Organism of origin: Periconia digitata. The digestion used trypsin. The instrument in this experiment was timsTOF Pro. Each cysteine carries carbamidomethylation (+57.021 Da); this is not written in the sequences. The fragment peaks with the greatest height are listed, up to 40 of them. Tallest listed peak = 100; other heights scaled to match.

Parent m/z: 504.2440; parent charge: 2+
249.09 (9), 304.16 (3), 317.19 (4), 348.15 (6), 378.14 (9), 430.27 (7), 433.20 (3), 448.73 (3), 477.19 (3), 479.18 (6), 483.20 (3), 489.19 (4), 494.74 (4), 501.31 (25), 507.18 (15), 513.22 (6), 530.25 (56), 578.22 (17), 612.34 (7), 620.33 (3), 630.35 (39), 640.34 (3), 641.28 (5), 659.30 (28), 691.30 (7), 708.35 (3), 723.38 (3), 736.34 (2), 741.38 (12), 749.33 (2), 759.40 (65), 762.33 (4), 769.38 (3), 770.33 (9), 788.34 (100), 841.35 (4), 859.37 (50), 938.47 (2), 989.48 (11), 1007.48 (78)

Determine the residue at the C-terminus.
Arginine (R).

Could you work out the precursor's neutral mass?
Result 1006.473 Da; calc: (m/z − 1.00728) × 2.

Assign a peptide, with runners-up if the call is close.
1) (pyro)-QHEEALAAR (prob. 0.99)

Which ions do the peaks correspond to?
1007.48	parent+
759.40	y7+
630.35	y6+
501.31	y5+
578.22	b5+
507.18	b4+
741.38	y7-H2O+
249.09	b2+
378.14	b3+
612.34	y6-H2O+
430.27	y4+
691.30	b6+
479.18	a4+
762.33	b7+
317.19	y3+
448.73	y8++